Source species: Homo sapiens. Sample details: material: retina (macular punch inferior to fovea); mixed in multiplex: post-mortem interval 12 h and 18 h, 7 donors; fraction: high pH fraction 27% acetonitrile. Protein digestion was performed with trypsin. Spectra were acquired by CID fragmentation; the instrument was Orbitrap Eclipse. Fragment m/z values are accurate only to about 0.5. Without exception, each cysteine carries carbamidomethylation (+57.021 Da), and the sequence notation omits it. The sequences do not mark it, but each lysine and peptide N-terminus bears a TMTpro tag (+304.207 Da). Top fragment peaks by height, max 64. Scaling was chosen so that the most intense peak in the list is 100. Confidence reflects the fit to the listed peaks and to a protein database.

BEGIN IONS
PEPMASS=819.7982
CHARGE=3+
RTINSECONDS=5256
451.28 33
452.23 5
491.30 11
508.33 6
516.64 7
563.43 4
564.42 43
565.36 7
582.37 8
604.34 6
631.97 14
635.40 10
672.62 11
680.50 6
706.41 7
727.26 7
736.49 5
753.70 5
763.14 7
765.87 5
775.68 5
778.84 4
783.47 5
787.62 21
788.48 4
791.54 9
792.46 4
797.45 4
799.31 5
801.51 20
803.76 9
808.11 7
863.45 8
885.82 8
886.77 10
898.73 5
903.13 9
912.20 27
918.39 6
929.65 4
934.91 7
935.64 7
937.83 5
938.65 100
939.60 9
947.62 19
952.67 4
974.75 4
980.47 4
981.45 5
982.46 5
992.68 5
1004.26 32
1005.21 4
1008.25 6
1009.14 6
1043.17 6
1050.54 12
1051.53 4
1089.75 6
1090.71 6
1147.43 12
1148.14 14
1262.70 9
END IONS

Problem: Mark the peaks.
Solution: 451.28 -> y1 +K, 564.42 -> y2 +L, 635.40 -> y3 +A, 736.49 -> y4 +T, 952.67 -> y6 +TD, 1050.54 -> b7, 582.37 -> b8++ +L, 1262.70 -> b9 +V, 631.97 -> b9++, 803.76 -> b12++ +QDT, 912.20 -> b14++ +DT, 947.62 -> b15++ +A, 1004.26 -> b16++ +L, 903.13 -> b14-H2O++, 938.65 -> b15-H2O++, 452.23 -> y1 M+1, 565.36 -> y2 M+1, 1051.53 -> b7 M+1

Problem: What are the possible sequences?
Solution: DLGM[+15.9949]VTILVQDTDTALK 99%

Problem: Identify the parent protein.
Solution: Bifunctional epoxide hydrolase 2 (EPHX2, P34913), residues 195 to 211.

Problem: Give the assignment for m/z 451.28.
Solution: The ion at m/z 451.28 is y1, corresponding to the last residue (K), charge 1+.

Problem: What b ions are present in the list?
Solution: b7, b8, b9, b12, b14, b15 and b16.